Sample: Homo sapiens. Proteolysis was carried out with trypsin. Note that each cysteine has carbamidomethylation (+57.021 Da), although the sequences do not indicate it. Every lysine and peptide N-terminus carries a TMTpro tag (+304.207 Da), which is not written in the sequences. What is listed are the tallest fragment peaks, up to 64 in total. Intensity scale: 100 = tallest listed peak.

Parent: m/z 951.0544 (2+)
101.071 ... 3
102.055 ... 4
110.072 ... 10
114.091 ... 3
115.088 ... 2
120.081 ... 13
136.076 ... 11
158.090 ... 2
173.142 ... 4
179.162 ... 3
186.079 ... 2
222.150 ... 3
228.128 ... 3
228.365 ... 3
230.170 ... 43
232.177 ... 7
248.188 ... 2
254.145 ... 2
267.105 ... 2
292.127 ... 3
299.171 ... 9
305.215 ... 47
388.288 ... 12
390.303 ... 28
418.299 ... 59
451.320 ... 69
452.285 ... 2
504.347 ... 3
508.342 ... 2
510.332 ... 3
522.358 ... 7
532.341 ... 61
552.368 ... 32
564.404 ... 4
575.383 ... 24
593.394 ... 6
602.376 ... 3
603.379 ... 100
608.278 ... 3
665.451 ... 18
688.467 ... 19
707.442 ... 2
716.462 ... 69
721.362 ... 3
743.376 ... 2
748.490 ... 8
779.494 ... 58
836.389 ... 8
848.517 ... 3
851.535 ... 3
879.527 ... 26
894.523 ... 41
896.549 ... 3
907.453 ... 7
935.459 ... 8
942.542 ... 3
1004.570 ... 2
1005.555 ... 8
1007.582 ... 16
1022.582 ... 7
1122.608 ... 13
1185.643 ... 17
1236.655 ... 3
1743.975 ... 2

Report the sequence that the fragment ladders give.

A precursor at m/z 951.0544 with charge 2+ means a neutral mass of 1900.094 Da.

y ions, from the C-terminus, starting at water plus a proton (19.018):
y1 451.320: +432.302 = K(+304.21)
y2 552.368: +101.048 = T
y3 665.451: +113.083 = L/I
y4 779.494: +114.043 = N
y5 894.523: +115.029 = possibly D
y6 1022.582: +128.059 = Q
y7 1185.643: +163.061 = Y
Gap between the last y ion and the whole peptide (MH+): 715.46 = a gap that this step does not resolve

b ladder, read from the N-terminal end, beginning with a proton (1.007):
b1 418.299: +417.292 = L/I with the terminal +304.21
b2 532.341: +114.042 = N
b3 603.379: +71.038 = A
b4 716.462: +113.083 = L/I
b5 879.527: +163.065 = Y
b6 1007.582: +128.055 = Q
b7 1122.608: +115.026 = possibly D
b8 1236.655: +114.047 = N
Delta mass, final b ion to full peptide (MH+ minus water): 646.44 = a gap that this step does not resolve

The steps fix LNALYQ<gap 115.026>NLTK, where a mass stands for residues that they leave open. Any L could be I.

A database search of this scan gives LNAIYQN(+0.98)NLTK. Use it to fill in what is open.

N(+0.98) weighs 115.027, for the gap of 115.026.
The peptide's calculated mass is 1900.092 Da.

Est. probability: 99%
Identified fragments: y1 451.320, y2 552.368, y3 665.451, y4 779.494, y5 894.523, y6 1022.582, y7 1185.643, b1 418.299, b2 532.341, b3 603.379, b4 716.462, b5 879.527, b6 1007.582, b7 1122.608, b8 1236.655, y6-H2O 1004.570, y6-NH3 1005.555, a1 390.303, a2 504.347, a3 575.383, a4 688.467, a5 851.535, precursor-NH3^2 942.542, int YQ 292.127, int NAI 299.171, Imm-Q 101.071, Imm-Y 136.076, cleaved tag 305.215